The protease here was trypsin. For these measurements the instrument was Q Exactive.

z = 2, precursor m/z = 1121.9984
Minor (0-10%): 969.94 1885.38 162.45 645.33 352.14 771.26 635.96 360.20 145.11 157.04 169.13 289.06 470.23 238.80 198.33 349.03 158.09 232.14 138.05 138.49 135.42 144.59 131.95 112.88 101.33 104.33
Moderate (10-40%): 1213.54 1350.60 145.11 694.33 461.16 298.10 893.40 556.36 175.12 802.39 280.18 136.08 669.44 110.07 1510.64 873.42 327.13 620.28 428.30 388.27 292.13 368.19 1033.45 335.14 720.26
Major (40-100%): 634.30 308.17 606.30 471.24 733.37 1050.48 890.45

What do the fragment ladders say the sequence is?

The precursor at m/z 1121.9984 with charge 2+ has a neutral mass of 2241.982 Da.

y series read C-terminus first; origin at water plus a proton (19.018):
y1 175.12: +156.10 = R
y2 232.14: +57.02 = G
y3 360.20: +128.06 = Q
y(n) 694.33: +334.13 = a gap, left open
y(n) 890.45: +196.12 = possibly P + V
y(n) 1050.48: +160.03 = C(+57.02)
y(n) 1213.54: +163.06 = Y
y(n) 1350.60: +137.06 = H
y(n) 1510.64: +160.04 = C(+57.02)
The gap from the last y ion to the whole peptide (MH+) is 732.35, which corresponds to a gap, left open

b series, N-terminal residue first, counted from a proton (1.007):
b1 308.17: +307.16 = Y with the terminal +144.10
b2 471.24: +163.07 = Y
b3 634.30: +163.06 = Y
b4 733.37: +99.07 = V
b5 893.40: +160.03 = C(+57.02)

What the steps support is [iTRAQ4plex]-YYYVC[Carbamidomethyl]HYC[Carbamidomethyl]<196.12><334.13>QGR; they leave the rest open.

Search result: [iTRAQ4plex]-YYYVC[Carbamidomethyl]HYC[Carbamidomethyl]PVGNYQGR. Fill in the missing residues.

196.12 Da is PV, whose residues add up to 196.121.
334.13 Da is GNY, whose residues add up to 334.128.
The peptide's calculated mass is 2241.985 Da.

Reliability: 99%
Fragment annotation:
  110.07 H immonium
  136.08 Y immonium
  145.11 intact tag
  158.09 y1-NH3
  175.12 y1
  232.14 y2
  280.18 a1
  292.13 int(YQ)
  298.10 int(C[Carbamidomethyl]H)
  308.17 b1
  327.13 int(YY)
  335.14 int(GNY)
  360.20 y3
  368.19 int(PVGN)
  461.16 int(C[Carbamidomethyl]HY)
  471.24 b2
  606.30 a3
  620.28 y5-NH3
  634.30 b3
  694.33 y6
  733.37 b4
  873.42 y8-NH3
  890.45 y8
  893.40 b5
  1033.45 y9-NH3
  1050.48 y9
  1213.54 y10
  1350.60 y11
  1510.64 y12